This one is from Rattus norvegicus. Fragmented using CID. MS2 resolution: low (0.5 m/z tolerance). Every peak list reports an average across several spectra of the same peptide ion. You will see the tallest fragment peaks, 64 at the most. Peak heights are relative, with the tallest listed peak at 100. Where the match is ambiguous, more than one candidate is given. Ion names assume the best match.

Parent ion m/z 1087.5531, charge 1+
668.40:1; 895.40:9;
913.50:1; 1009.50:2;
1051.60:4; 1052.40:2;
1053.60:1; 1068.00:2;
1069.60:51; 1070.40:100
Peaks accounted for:
mz,ion
895.40,b7-H2O
1069.60,precursor-H2O
1070.40,precursor-NH3
Peptide candidates: {"QWLQEIDR": "60%"}